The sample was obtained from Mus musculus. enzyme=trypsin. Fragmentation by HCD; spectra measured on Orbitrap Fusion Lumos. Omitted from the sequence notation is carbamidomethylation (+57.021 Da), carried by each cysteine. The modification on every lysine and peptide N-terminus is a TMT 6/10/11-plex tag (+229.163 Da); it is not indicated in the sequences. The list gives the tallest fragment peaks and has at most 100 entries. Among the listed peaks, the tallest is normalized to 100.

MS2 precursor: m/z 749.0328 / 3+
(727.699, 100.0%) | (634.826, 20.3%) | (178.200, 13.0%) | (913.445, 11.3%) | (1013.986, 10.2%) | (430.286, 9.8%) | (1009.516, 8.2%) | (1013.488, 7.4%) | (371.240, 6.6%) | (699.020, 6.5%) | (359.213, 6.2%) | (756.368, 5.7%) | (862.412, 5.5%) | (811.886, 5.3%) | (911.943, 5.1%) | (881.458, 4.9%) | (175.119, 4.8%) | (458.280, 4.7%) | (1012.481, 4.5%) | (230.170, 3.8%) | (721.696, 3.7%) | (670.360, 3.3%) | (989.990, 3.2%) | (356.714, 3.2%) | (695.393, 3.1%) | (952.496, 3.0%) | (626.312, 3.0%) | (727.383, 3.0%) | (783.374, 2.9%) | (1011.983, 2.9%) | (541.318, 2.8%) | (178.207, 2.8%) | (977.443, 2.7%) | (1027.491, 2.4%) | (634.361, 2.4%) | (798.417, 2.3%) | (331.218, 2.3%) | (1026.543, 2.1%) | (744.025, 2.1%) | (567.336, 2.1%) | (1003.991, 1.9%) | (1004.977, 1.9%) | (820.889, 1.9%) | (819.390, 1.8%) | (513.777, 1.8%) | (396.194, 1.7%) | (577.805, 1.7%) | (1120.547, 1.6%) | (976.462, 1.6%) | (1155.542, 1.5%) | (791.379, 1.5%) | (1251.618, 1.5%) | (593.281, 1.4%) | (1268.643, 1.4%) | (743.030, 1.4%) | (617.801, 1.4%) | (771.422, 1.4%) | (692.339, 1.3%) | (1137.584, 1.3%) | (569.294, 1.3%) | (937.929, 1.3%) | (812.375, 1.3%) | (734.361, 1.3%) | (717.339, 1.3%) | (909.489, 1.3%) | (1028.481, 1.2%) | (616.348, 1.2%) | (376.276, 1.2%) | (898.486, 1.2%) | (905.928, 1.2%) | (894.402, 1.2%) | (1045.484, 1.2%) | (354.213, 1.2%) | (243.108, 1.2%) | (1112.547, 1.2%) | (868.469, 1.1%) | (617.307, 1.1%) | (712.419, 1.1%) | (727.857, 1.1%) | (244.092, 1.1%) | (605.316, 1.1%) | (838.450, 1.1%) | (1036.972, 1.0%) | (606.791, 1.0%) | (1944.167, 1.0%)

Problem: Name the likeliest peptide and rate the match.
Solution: EVM[Oxidation]EGADNQGAGEQGRPVR
P(correct): 0.99
Not ruled out: none in contention

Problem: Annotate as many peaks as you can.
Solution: 175.12 y1, 230.17 intact tag, 244.09 int GAD, 331.22 a1, 354.21 y3-17, 356.71 y6^2, 359.21 b1, 371.24 y3, 430.29 a2, 458.28 b2, 513.78 y10^2, 541.32 b3-64, 567.34 y5-17, 569.29 y11-17^2, 577.81 y11^2, 605.32 b3, 626.31 y12-17^2, 634.83 y12^2, 670.36 b4-64, 692.34 y13^2, 695.39 y6-17, 712.42 y6, 727.38 b5-64, 727.70 parent-64^3, 727.86 y14^2, 734.36 b4, 743.03 parent-18^3, 756.37 y15^2, 791.38 b5, 798.42 b6-64, 811.89 y16-18^2, 812.38 y16-17^2, 820.89 y16^2, 862.41 b6, 881.46 y8-17, 894.40 y17^2, 898.49 y8, 913.45 b7-64, 937.93 b16^2, 952.50 y9-17, 977.44 b7, 1009.52 y10-17, 1026.54 y10, 1027.49 b8-64, 1137.58 y11-17, 1155.54 b9-64, 1251.62 y12-17, 1268.64 y12

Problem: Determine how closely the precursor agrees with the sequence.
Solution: Theoretical m/z = 749.0325, thus error = +0.4 ppm.